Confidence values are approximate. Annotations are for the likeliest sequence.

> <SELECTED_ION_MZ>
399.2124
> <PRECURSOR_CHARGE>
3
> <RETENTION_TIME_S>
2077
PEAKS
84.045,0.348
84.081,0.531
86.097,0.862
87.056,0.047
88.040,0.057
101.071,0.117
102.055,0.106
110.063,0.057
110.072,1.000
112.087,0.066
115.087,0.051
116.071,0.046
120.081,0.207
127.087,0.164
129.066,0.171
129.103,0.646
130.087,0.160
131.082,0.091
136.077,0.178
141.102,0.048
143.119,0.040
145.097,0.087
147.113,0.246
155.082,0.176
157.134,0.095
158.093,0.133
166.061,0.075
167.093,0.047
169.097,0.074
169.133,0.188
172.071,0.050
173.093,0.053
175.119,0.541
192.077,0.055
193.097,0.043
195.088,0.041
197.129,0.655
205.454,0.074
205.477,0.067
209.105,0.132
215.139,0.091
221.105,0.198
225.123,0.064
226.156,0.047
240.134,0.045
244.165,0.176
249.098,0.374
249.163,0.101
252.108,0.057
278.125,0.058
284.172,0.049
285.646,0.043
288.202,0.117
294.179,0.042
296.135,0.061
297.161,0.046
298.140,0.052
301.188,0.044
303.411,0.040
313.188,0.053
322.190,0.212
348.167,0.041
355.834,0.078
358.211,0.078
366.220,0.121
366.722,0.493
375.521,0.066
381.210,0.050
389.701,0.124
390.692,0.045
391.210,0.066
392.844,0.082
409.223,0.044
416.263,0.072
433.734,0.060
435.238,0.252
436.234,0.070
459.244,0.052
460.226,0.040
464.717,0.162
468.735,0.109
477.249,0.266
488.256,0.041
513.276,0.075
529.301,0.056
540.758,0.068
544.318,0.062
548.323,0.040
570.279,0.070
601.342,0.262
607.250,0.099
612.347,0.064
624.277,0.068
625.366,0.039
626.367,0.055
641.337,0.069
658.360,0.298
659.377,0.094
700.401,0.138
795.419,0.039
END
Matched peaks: y(1) (175.12); y(2) (288.20); y(3) (416.26); y(4) (544.32); y(5) (658.36); y(6) (795.42); y(7)^2+ (433.73); y(8)^2+ (477.25); y(1)-17 (158.09); y(5)-17 (641.34); y(6)-17^2+ (389.70); y(8)-17^2+ (468.74); b(2)-18 (225.12); a(1) (102.06); a(2) (215.14); internal SAH-18 (278.13); internal SAH (296.14); imm. E-18 (84.05); imm. L/I (86.10); imm. N (87.06); imm. Q (101.07); imm. H (110.07); imm. R-17 (112.09)
Call: EISAHNQQLR
P(correct): 0.99
PTMs: none; Calculated monoisotopic mass: 1194.6105 Da; Precursor error: +4.0 ppm; Share of listed intensity explained: 34%; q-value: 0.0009; Species: Homo sapiens; Precursor neutral mass: 1194.615 Da; Stretches of unproven order: E1-I2

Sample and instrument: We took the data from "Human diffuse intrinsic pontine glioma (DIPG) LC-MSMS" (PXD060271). The specimen is from Homo sapiens. The proteins were cleaved with trypsin. Instrument used: Q Exactive HF. Fragmentation used: HCD.